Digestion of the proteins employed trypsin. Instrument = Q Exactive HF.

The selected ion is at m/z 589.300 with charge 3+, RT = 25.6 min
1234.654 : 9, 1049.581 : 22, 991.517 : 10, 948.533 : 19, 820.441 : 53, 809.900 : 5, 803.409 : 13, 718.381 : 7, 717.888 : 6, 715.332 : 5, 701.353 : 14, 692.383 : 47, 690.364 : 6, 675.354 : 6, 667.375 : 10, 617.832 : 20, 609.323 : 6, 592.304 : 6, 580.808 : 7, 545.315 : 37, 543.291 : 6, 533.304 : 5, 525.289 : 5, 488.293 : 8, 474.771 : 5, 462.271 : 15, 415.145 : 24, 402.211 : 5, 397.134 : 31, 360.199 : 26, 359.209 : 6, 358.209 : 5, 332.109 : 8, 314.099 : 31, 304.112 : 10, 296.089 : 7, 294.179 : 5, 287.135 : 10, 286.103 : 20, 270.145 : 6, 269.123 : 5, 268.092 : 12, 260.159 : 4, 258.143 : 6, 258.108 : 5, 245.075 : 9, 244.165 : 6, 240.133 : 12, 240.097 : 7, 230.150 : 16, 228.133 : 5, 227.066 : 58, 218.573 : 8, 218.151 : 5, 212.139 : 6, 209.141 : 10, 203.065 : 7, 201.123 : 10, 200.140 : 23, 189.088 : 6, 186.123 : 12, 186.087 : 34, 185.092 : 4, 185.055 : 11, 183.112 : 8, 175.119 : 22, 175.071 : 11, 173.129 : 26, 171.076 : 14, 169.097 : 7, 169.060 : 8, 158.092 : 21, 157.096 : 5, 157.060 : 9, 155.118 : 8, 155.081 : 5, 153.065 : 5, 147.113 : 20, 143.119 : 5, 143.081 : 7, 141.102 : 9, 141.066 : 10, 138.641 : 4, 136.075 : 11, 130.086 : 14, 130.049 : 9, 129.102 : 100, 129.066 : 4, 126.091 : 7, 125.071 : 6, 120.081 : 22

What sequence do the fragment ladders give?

Precursor: m/z 589.300; charge: 3+; neutral mass: 1764.878 Da.

y series (read from the C-terminus; start 19.018, water plus a proton):
y1 175.119: +156.101 = R
y3 360.199: +185.080 = a gap that could be A + N, or G + Q
y4 488.293: +128.094 = K
y5 545.315: +57.022 = G
y6 692.383: +147.068 = F
y7 820.441: +128.058 = Q
y8 948.533: +128.092 = K
y9 1049.581: +101.048 = T
y11 1234.654: +185.073 = a gap that could be A + N, or G + Q
How far from the last y ion to MH+? 531.23 = unidentified residues

Reading the b ions from the N-terminus, with a proton (1.007) as the start:
b1 130.049: +129.042 = possibly E
b2 245.075: +115.026 = D
b3 332.109: +87.034 = S

Given the precursor mass, the b ion at 332.109 and the y ion at 1234.654 break bonds that are 200.13 apart: a gap that could be L/I + S, or T + V

Reading, N- to C-terminus: <129.042>DS<200.13><185.073>TKQFGK<185.080>R (unresolved stretches are given as masses).

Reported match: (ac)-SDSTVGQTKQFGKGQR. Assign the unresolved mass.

Gap 129.042 -> (ac)-S (129.043)
Gap 200.13 -> TV (200.116)
Gap 185.073 -> GQ (185.080)
Gap 185.080 -> GQ (185.080)
The whole peptide comes to 1764.875 Da, against 1764.878 measured.

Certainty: 0.99
What each peak is:
175.119	y1
360.199	y3
488.293	y4
545.315	y5
692.383	y6
820.441	y7
948.533	y8
474.771	y8^2
1049.581	y9
525.289	y9^2
1234.654	y11
617.832	y11^2
667.375	y12^2
717.888	y13^2
130.049	b1
245.075	b2
332.109	b3
158.092	y1-NH3
675.354	y6-NH3
803.409	y7-NH3
402.211	y7-NH3^2
580.808	y10-NH3^2
609.323	y11-NH3^2
227.066	b2-H2O
314.099	b3-H2O
415.145	b4-H2O
304.112	a3
129.102	VG-CO internal
157.096	VG internal
171.076	ST-H2O internal
173.129	TV-CO internal
175.071	DS-CO internal
183.112	TV-H2O internal
185.055	DS-H2O internal
186.087	GQ internal
186.123	GK internal
189.088	ST internal
201.123	TV internal
203.065	DS internal
212.139	TK-H2O internal
230.150	TK internal
240.133	TVG-H2O internal
258.143	TVG internal
269.123	GQT-H2O internal
287.135	GQT internal
358.209	QTK internal
120.081	immonium F